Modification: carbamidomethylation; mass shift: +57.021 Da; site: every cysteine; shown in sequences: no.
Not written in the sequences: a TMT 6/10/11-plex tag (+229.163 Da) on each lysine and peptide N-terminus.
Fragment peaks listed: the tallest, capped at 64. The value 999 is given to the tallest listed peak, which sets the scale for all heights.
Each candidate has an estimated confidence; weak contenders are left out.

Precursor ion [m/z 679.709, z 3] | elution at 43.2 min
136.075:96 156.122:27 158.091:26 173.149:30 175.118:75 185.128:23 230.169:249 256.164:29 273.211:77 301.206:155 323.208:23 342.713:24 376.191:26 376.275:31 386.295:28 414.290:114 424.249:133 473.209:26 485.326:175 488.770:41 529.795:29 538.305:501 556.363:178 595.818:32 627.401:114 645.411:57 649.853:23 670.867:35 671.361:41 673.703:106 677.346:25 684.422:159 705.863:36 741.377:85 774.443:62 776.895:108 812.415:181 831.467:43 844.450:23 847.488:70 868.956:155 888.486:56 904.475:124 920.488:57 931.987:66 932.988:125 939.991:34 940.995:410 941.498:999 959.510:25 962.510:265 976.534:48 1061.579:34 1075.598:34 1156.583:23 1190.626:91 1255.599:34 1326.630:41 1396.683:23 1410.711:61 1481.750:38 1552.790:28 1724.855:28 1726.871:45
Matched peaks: 175.118 y1; 376.191 y3; 424.249 y5²⁺; 976.534 y6; 488.770 y6²⁺; 1075.598 y7; 538.305 y7²⁺; 595.818 y8²⁺; 677.346 y9²⁺; 1410.711 y10; 705.863 y10²⁺; 1481.750 y11; 741.377 y11²⁺; 1552.790 y12; 776.895 y12²⁺; 812.415 y13²⁺; 868.956 y14²⁺; 301.206 b1; 414.290 b2; 485.326 b3; 556.363 b4; 627.401 b5; 684.422 b6; 847.488 b7; 962.510 b8; 1061.579 b9; 1190.626 b10; 774.443 b11²⁺; 831.467 b12²⁺; 888.486 b13²⁺; 158.091 y1-NH3; 473.209 y4-NH3; 959.510 y6-NH3; 529.795 y7-NH3²⁺; 273.211 a1; 386.295 a2; 673.703 precursor-H2O³⁺; 185.128 int. LA; 256.164 int. LAA; 136.075 immonium Y; 230.169 whole tag
Leading candidate: ALAAAGYDVEKNNSR (very strong, 99%)
Modified residues: only the fixed ones; Elemental formula: C82[13C]8H147N23[15N]2O28; Calculated monoisotopic mass: 2036.1056 Da; Share of listed intensity explained: 62%; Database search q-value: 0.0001; Measured neutral mass: 2036.105 Da; Order not fixed by the main ion series: none

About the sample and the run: Sample organism: Felis catus. The study profiles metabolic reprogramming in the kidneys of domestic cats with spontaneous chronic kidney disease, comparing healthy controls, early-stage (IRIS 1/2) and late-stage (IRIS 3/4) CKD. Renal cortex and medulla proteomes were measured with TMT 6-plex multiplexing, with pooled reference channels in every set, alongside serum metabolomics and tissue RNA-seq. Sample details: material: kidney cortex. The peptides result from digestion with trypsin. Instrument used: Orbitrap Fusion Lumos.